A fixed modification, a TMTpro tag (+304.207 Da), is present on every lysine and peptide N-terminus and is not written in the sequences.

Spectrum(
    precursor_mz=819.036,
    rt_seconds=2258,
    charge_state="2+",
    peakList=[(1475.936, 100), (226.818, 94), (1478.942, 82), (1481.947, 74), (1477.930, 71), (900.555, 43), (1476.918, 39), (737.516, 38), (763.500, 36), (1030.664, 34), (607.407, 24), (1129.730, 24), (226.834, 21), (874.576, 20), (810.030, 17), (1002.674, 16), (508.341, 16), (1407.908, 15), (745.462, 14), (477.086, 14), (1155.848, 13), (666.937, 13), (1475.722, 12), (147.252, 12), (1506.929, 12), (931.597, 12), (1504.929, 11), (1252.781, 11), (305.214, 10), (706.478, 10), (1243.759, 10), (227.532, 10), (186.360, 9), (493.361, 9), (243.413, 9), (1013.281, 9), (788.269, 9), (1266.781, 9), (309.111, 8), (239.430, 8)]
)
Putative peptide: KHGVVGK (99%)
Mods: only the fixed ones
Elemental formula: C56[13C]21H132N14[15N]6O17
Calculated mass: 1636.0606 Da
Intensity explained: 30%
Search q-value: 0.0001
Measured neutral mass: 1636.057 Da
Order not shown by the fragments: G6-K7
Peak labels: 305.21 (whole tag), 508.34 (y2), 607.41 (y3), 706.48 (y4), 737.52 (b1), 763.50 (y5), 810.03 (p-18(2+)), 874.58 (b2), 900.56 (y6), 931.60 (b3), 1002.67 (a4), 1030.66 (b4), 1129.73 (b5)

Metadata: Cleavage enzyme: trypsin. The mass spectrometer used for acquisition was Orbitrap Fusion Lumos.